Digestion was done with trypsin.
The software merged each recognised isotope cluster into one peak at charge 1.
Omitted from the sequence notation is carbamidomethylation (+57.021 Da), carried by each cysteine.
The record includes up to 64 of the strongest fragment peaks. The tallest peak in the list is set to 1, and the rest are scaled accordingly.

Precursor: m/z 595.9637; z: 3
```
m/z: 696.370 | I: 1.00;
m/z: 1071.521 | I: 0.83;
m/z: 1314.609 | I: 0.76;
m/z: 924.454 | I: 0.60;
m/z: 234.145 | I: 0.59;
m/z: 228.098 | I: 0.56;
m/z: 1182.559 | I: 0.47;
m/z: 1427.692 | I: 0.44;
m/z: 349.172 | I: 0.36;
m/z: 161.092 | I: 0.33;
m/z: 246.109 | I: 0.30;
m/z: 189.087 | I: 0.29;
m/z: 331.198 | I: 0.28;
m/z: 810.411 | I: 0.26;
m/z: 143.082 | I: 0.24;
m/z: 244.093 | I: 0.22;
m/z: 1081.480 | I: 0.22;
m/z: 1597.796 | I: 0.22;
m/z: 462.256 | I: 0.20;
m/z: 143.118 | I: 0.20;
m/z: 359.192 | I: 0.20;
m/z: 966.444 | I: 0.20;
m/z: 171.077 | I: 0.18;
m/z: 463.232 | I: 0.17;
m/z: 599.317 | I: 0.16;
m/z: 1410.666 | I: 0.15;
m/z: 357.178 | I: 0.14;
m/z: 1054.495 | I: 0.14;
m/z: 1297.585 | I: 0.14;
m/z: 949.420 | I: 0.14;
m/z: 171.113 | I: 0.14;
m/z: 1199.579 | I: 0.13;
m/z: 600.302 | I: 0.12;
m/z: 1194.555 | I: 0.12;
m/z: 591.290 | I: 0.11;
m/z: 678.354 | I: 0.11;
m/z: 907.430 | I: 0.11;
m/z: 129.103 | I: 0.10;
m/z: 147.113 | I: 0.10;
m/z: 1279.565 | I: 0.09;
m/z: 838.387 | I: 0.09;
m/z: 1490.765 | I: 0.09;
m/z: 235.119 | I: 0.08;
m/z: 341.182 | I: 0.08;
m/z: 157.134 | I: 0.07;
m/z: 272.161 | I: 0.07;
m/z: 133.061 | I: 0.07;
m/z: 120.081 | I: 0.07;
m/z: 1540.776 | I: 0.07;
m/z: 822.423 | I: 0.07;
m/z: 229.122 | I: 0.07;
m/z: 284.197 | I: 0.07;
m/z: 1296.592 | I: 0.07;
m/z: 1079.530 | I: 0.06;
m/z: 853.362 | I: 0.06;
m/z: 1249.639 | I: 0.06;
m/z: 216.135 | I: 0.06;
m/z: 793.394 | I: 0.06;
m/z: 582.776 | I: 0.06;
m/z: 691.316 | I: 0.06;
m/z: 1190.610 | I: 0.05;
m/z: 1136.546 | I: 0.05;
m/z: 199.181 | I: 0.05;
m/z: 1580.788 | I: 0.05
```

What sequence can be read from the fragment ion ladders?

Taking the precursor at m/z 595.9637 with its charge of 3+, we get a neutral mass of 1784.869 Da.

y ladder from the C-terminus, baseline water + proton = 19.018:
y1 147.113: +128.095 = K
y2 234.145: +87.032 = S
y3 349.172: +115.027 = D
y4 462.256: +113.084 = L/I
y5 599.317: +137.061 = H
y6 696.370: +97.053 = P
y7 810.411: +114.041 = N
y8 924.454: +114.043 = N
y9 1071.521: +147.067 = F
y10 1199.579: +128.058 = Q
y11 1314.609: +115.030 = D
y12 1427.692: +113.083 = L/I
y13 1540.776: +113.084 = L/I
y14 1597.796: +57.020 = G
Whole peptide (MH+) minus the last y ion: 188.08 = a gap that may be G + M, or S + T (this step gives no order)

The b ions, taken from the N-terminus, build up from a proton (1.007):
b2 189.087: +188.080 = a gap that may be G + M, or S + T (this step gives no order)
b3 246.109: +57.022 = G
b4 359.192: +113.083 = L/I

Combined: [188.080 Da]GLLDQFNNPHLDSK. These steps give only the mass of each gap. L = Leu or Ile.

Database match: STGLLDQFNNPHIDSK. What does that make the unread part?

- ST: calculated 188.080, observed 188.080
Total: 1784.869 Da calculated, 1784.869 Da from the precursor.

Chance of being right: 99%
Marked peaks:
imm(F) 120.081
y1-H2O 129.103
int GL-CO 143.118
y1 147.113
a2 161.092
b2-H2O 171.077
int GL 171.113
b2 189.087
y2-H2O 216.135
b3-H2O 228.098
y2 234.145
int PH 235.119
int DQ 244.093
b3 246.109
int TGL 272.161
int GLL 284.197
a4 331.198
b4-H2O 341.182
y3 349.172
int LDQ 357.178
b4 359.192
y4 462.256
int PHID 463.232
y10-H2O^2 591.290
y5 599.317
y6-H2O 678.354
y6 696.370
y7 810.411
y8-NH3 907.430
y8 924.454
y9-NH3 1054.495
y9 1071.521
y10-NH3 1182.559
y10 1199.579
y11-H2O 1296.592
y11-NH3 1297.585
y11 1314.609
y12-NH3 1410.666
y12 1427.692
y13 1540.776
y14 1597.796